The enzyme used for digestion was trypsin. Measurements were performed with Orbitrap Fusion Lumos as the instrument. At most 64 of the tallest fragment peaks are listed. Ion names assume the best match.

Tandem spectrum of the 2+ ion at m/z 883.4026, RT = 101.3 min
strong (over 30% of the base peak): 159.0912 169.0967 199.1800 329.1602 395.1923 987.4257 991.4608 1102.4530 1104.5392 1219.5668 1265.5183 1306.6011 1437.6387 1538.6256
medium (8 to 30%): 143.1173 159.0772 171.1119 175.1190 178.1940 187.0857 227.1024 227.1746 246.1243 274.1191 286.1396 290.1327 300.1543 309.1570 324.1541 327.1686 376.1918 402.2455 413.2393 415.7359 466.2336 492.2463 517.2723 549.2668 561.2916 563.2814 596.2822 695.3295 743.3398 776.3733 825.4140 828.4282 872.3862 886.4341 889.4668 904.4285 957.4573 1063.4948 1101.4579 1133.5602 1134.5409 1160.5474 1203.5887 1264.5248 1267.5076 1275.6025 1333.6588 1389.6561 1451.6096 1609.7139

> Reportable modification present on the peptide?
Yes, the peptide bears carbamidomethylation on C10.

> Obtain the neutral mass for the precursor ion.
Neutral mass: 1764.791 Da; formula: (m/z − 1.00728) × 2.

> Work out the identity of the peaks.
159.0912 = imm(W) | 175.1190 = y1 | 329.1602 = b3 | 402.2455 = y3 | 517.2723 = y4 | 776.3733 = y6 | 904.4285 = y7 | 991.4608 = y8 | 1104.5392 = y9 | 1219.5668 = y10 | 1306.6011 = y11 | 1437.6387 = y12

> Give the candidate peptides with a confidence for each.
AAWMSDISQC(+57.02)VDNIR
Est. probability: 0.99
Likely also present: LISWYDNEFGYSNR, 2+, precursor 882.40. Ions: 227.1746 = b2 | 376.1918 = y3 | 596.2822 = y5 | 872.3862 = y7 | 1101.4579 = y9 | 1264.5248 = y10